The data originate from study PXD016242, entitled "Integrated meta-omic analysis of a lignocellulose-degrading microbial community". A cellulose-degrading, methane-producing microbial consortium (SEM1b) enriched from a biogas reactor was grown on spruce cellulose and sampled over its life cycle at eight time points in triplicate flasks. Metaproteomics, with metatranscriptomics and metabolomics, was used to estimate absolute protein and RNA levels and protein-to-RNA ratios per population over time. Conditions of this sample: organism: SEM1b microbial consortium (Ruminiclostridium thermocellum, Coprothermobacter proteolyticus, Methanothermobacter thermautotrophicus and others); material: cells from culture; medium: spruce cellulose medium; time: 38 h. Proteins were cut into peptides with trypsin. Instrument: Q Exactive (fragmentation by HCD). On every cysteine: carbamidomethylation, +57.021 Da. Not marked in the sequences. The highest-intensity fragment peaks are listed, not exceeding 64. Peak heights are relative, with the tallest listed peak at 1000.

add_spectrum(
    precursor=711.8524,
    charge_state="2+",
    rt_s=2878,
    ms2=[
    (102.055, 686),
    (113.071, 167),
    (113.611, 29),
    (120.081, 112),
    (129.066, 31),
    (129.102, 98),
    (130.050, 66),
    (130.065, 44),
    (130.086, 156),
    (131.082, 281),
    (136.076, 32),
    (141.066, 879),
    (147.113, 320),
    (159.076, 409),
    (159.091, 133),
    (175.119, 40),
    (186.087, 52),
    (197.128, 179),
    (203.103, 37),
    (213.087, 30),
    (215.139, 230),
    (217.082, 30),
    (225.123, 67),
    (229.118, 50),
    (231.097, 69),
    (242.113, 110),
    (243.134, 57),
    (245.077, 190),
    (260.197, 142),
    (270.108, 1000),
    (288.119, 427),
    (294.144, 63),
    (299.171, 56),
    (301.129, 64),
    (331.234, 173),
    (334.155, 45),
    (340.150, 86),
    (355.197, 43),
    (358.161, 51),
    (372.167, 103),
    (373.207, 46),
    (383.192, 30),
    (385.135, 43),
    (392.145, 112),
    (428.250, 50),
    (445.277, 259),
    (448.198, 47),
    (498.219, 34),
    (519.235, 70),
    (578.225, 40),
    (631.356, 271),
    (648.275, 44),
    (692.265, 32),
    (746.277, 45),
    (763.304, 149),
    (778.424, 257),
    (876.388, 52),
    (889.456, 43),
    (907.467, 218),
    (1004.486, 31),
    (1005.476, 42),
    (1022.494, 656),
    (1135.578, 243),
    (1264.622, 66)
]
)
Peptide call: GTEIDEFWNAIK (prob. 0.99)
Mods: none | Calculated mass: 1421.6827 Da | Precursor error: +5.3 ppm | Share of listed intensity explained: 88% | Backbone bonds with an ion: 10 of 11 | Protein: 3-oxoacyl-[acyl-carrier-protein] synthase 2 (Cthe_0932, A3DDY7) | Neutral mass: 1421.690 Da | Termini: one end was not made by the enzyme
What each peak is: 102.055: imm. E | 120.081: imm. F | 129.102: y1-H2O | 130.086: y1-NH3 | 131.082: a2 | 141.066: b2-H2O | 147.113: y1 | 159.076: b2 | 159.091: imm. W | 186.087: int NA | 203.103: int TE-CO | 213.087: int TE-H2O | 215.139: int EI-CO | 217.082: int DE-CO | 225.123: int EI-H2O | 229.118: int ID | 231.097: int TE | 243.134: int EI | 245.077: int DE | 260.197: y2 | 270.108: b3-H2O | 288.119: b3 | 299.171: int NAI | 301.129: int WN | 331.234: y3 | 334.155: int FW | 340.150: int EID-H2O | 358.161: int EID | 372.167: int WNA | 383.192: b4-H2O | 392.145: int DEF | 428.250: y4-NH3 | 445.277: y4 | 448.198: int FWN | 498.219: b5-H2O | 519.235: int FWNA | 578.225: int DEFW | 631.356: y5 | 778.424: y6 | 889.456: y7-H2O | 907.467: y7 | 1004.486: y8-H2O | 1005.476: y8-NH3 | 1022.494: y8 | 1135.578: y9 | 1264.622: y10